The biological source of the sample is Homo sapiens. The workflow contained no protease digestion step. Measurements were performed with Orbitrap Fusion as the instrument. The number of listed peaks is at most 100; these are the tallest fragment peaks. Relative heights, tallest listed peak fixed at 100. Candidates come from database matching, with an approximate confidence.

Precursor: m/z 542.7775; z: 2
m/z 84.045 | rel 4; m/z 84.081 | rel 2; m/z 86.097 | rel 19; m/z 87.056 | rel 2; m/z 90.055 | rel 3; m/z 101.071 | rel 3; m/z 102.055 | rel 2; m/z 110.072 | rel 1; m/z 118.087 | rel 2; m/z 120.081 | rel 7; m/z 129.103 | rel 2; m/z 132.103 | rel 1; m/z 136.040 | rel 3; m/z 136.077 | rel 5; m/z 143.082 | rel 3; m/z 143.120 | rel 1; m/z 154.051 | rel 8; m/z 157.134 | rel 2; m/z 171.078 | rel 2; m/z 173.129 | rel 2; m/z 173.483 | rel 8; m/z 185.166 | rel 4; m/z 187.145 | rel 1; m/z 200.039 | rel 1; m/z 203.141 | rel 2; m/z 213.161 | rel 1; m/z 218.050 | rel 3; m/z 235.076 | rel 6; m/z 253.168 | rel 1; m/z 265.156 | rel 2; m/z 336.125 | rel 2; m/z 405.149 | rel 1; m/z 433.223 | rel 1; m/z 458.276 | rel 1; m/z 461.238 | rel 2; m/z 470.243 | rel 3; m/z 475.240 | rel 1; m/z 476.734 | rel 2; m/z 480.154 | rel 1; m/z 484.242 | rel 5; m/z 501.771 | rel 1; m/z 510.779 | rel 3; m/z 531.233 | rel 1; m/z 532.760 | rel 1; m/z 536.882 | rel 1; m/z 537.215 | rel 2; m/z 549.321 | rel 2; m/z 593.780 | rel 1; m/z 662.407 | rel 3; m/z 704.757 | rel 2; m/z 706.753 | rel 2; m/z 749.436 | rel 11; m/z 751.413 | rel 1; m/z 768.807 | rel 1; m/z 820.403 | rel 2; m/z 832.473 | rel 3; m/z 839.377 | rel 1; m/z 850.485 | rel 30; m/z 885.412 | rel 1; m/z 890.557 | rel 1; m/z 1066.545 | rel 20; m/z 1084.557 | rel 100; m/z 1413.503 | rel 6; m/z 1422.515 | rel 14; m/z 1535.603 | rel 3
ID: SM(+15.99)TSIRQFV
Confidence: 99%
Close rivals: none close
Monoisotopic mass: 1083.5383 Da
Precursor mass error: +2.0 ppm
Explained intensity: 62%
Cleavages seen: 6 of 8
From protein: Polyprenol dehydrogenase (DHRSX, Q8N5I4)
Location: 105-113
Precursor neutral mass: 1083.540 Da
Order not shown by the fragments: S1-M2, R6-Q7
Peak assignments:
118.087	y1
265.156	y2
549.321	y4
662.407	y5
749.436	y6
850.485	y7
235.076	b2
336.125	b3
820.403	b7
484.242	b8++
832.473	y7-H2O
171.078	b2-CH4SO
405.149	b4-H2O
475.240	b8-H2O++
510.779	precursor-CH4SO++
1084.557	precursor
458.276	internal TSIR
84.045	imm Q-NH3
86.097	imm L/I
101.071	imm Q
120.081	imm F